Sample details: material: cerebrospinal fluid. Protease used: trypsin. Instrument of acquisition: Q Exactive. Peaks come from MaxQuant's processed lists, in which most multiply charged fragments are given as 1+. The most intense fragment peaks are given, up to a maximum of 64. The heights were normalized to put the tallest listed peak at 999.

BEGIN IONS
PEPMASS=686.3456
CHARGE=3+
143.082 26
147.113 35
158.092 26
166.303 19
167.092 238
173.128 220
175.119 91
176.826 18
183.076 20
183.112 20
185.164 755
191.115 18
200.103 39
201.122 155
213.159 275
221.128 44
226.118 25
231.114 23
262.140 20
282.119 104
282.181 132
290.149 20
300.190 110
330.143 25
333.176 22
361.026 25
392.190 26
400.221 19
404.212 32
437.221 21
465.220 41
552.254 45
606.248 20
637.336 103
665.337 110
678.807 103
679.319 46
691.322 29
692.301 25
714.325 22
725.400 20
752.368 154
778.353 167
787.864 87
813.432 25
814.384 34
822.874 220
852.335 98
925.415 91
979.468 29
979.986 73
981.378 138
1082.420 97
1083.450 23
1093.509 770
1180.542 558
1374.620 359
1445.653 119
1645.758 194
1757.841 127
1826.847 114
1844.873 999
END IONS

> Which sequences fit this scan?
* VLSIAQAH(cam)SPAFSC(cam)EQVR (very likely)

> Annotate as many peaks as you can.
158.092 [y1-17], 173.128 [int(LS-28)], 175.119 [y1], 183.112 [int(LS-18)], 185.164 [a2], 200.103 [int(AQ)], 201.122 [int(LS)], 213.159 [b2], 282.119 [int(H(cam)S)], 282.181 [b3-18], 300.190 [b3], 400.221 [int(SIAQ)], 465.220 [int(AQAH(cam))], 678.807 [y11-18^2], 691.322 [y5], 714.325 [y12-18^2], 778.353 [y6], 822.874 [y14^2], 925.415 [y7], 979.468 [y17^2], 1093.509 [y9], 1180.542 [y10], 1374.620 [y11], 1445.653 [y12], 1757.841 [y15], 1826.847 [y16-18], 1844.873 [y16]

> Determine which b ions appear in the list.
b2 and b3.

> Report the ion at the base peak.
You are looking at y16 at m/z 1844.873, which corresponds to the last 16 residues (SIAQAHSPAFSCEQVR), charge 1+.

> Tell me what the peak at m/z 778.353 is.
The peak at m/z 778.353 is the ion y6, which here means the last 6 residues (SCEQVR), charge 1+.

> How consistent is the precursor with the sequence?
The calculated m/z comes out at 686.3459, for an error of -0.5 ppm.